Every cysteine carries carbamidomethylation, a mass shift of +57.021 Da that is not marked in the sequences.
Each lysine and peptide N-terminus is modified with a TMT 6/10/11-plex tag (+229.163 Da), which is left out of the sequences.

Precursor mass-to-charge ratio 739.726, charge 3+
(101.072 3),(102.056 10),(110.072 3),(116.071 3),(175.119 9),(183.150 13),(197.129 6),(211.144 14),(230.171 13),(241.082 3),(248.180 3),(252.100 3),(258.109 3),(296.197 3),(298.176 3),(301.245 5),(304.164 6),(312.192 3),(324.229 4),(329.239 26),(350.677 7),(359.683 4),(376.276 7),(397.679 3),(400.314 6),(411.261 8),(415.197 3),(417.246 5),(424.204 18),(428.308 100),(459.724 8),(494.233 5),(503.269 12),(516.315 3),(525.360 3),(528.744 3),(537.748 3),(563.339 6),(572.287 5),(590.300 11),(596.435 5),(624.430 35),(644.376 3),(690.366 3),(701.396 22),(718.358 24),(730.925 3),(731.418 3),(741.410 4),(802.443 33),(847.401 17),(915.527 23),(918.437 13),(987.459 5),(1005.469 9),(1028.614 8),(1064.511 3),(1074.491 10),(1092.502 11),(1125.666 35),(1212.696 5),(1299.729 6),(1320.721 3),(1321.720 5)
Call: DASSQEASSPLLTGQVLER (confidence 99%)
Modifications: only the fixed ones
Chemical formula: C90[13C]4H158N25[15N]O35
Theoretical neutral mass: 2216.1487 Da
Matched intensity: 56%
Cleavages seen: 16 of 18
Source protein: Conserved oligomeric Golgi complex subunit 2 (Cog2, A6KJ08)
Protein positions: 154-172
Protein's organism: Rattus norvegicus
Neutral mass: 2216.156 Da
Fragment ions: imm(Q) 101.072, imm(E) 102.056, y1 175.119, internal-PL-CO 183.150, internal-PL 211.144, tag ion 230.171, internal-QE 258.109, internal-SPL 298.176, y2 304.164, internal-PLL 324.229, internal-SPLL 411.261, y3 417.246, b3 503.269, y4 516.315, y10^2 563.339, b4-H2O 572.287, b4 590.300, y5 644.376, a5 690.366, y6 701.396, b5 718.358, y14-H2O^2 741.410, y7 802.443, b6 847.401, y8 915.527, b7 918.437, b8-H2O 987.459, b8 1005.469, y9 1028.614, a9 1064.511, b9-H2O 1074.491, b9 1092.502, y10 1125.666, y11 1212.696, y12 1299.729

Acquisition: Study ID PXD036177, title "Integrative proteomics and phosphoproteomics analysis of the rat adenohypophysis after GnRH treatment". Sample origin: Rattus norvegicus. Experimental condition: material: adenohypophysis; multiplexed conditions: negative control and GnRH (gonadorelin) treated. Protein cleavage by trypsin. The instrument in this experiment was Q Exactive HF; ions were fragmented by HCD.